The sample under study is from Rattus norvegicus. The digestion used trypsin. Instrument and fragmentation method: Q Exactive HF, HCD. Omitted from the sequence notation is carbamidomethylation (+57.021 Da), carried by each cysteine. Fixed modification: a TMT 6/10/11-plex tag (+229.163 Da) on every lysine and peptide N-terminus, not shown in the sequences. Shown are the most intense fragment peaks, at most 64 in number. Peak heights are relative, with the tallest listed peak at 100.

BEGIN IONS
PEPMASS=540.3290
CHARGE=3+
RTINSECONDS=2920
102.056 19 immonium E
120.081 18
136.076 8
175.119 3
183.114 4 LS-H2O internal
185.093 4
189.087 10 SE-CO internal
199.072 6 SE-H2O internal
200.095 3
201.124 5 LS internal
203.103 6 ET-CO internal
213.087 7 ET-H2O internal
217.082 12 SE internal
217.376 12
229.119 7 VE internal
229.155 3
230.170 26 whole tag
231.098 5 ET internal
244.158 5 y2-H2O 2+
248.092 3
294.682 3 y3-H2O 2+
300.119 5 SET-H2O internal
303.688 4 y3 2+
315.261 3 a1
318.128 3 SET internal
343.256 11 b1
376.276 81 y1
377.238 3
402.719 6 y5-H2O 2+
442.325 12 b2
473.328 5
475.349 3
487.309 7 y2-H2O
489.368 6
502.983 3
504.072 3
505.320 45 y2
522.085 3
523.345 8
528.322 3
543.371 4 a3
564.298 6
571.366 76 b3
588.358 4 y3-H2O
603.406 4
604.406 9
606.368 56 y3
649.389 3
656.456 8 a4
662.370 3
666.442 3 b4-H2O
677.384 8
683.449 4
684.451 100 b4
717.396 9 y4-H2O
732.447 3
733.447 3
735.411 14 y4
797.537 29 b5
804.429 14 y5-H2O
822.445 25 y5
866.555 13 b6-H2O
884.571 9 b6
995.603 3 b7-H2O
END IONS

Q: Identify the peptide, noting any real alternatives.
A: IVELLSETEK 99%